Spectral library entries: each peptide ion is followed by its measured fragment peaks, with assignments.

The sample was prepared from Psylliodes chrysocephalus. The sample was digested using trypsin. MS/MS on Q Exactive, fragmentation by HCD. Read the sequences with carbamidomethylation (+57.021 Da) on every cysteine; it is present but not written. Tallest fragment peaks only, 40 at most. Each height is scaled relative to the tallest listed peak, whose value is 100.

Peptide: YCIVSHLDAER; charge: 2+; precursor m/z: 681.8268
110.071	4	immonium H
120.081	5	?
129.102	12	?
136.076	44	immonium Y
147.112	9	?
173.128	4	?
175.119	34	y1
181.097	47	?
183.148	9	?
185.165	4	?
240.096	9	?
244.165	5	?
246.126	7	int(CI-CO)
274.120	10	int(CI)
296.104	15	a2
305.114	5	?
307.074	5	?
324.101	100	b2
346.175	26	?
357.249	27	?
370.685	10	y6++
375.198	28	y3
414.201	14	y7++
437.185	33	b3
463.735	13	y8++
490.221	13	y4
520.283	21	y9++
521.747	9	?
567.382	13	?
600.297	40	y10++
603.311	18	y5
618.295	12	?
638.305	4	?
664.306	5	?
672.819	5	p-H2O++
740.371	25	y6
827.400	79	y7
926.470	68	y8
1021.504	5	?
1039.554	45	y9
Confidence: near certain